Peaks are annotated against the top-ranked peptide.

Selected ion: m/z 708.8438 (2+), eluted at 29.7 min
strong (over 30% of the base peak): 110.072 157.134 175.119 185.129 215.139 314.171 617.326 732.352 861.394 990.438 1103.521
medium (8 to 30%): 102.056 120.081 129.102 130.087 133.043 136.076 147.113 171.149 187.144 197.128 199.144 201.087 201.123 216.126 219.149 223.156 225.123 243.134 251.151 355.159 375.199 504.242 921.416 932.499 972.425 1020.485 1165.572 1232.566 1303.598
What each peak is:
175.119,y1
375.199,y3
504.242,y4
617.326,y5
732.352,y6
861.394,y7
990.438,y8
1103.521,y9
1232.566,y10
1303.598,y11
185.129,b2
314.171,b3
972.425,y8-H2O
157.134,a2
201.087,int AE
215.139,int EL-CO
225.123,int EL-H2O
243.134,int EL
102.056,imm E
Possible peptides:
1. IAELEEDLEAER [99%]
PTMs: none
Formula: C59H97N15O25
Calculated mass: 1415.6780 Da
Error: -3.5 ppm
Explained intensity: 70%
Bond coverage: 10 of 11
Protein match: Myosin heavy chain (EmuJ_000920900, A0A068YE18)
Position in protein: 1102-1113
Taxon: Echinococcus multilocularis
Order taken from the database: A10-E11

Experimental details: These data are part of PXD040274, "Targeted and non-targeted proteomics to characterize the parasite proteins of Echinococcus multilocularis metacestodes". Organism: Echinococcus multilocularis. Experimental condition: material: metacestode vesicle tissue; method: nanoLC C18, Q Exactive, data-dependent label-free. Digest: trypsin. Fragmented by HCD.